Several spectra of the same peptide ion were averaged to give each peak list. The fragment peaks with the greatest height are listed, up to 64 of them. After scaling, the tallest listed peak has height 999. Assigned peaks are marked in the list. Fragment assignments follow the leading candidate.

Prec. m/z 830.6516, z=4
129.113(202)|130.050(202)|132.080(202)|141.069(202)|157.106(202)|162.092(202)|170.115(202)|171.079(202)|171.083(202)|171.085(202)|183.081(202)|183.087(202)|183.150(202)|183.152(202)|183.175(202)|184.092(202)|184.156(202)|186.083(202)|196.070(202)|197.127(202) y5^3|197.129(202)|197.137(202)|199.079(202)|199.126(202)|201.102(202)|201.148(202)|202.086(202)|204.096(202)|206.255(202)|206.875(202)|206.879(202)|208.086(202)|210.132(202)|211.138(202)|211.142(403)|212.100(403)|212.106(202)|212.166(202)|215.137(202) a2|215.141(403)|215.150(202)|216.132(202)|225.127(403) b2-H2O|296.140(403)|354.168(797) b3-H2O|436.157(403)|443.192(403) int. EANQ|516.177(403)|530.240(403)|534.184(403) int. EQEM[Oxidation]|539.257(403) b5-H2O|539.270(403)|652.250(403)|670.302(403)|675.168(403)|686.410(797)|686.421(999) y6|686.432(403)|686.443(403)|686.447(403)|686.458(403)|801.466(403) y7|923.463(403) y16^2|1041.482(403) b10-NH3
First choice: ELEANQSGQTSLESPLLEQEM[Oxidation]STDPSKQVK [60%]; else other [40%]

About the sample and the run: Organism: Zea mays. Fragmentation by CID.